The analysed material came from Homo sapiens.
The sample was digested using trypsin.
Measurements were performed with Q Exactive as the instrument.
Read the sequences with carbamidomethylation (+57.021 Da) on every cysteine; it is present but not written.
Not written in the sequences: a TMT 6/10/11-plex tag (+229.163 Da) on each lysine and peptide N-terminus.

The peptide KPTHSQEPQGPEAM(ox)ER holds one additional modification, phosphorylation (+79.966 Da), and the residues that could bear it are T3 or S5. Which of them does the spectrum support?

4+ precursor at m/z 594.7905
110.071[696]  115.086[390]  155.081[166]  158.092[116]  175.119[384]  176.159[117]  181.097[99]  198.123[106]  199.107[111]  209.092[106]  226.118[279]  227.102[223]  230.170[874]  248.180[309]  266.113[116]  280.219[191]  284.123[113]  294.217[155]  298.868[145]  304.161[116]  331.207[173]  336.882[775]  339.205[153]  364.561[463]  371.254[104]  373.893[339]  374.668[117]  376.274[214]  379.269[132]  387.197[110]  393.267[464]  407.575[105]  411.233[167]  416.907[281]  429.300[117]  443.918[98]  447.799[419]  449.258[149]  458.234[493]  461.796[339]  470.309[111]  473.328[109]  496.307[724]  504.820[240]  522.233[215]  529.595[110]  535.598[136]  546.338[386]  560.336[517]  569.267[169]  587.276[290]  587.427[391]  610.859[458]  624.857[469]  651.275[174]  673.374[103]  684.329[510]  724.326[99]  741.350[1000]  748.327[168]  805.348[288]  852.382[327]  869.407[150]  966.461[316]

The observation of b3++ at 393.267 and b4++ at 461.796 is consistent with S5 and inconsistent with T3. KPTHS(ph)QEPQGPEAM(ox)ER, modified at S5.

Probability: 98%
Assigned peaks: y7-CH4SO 741.350, tag ion 230.170, b5-H3PO4++ 496.307, Imm-H 110.071, b6-H3PO4++ 560.336, y6-CH4SO 684.329, y4-CH4SO 458.234, b7-H3PO4++ 624.857, b3++ 393.267, b1 587.427, y1 175.119, b4++ 461.796, y9-CH4SO 966.461, y5-CH4SO 587.276, y7 805.348, y4 522.233, y5 651.275, y6 748.327, b1++ 294.217, y8-CH4SO 869.407, y6++ 374.668, y2 304.161, y1-NH3 158.092, GPE-H2O internal 266.113, GPE internal 284.123, y3-CH4SO 387.197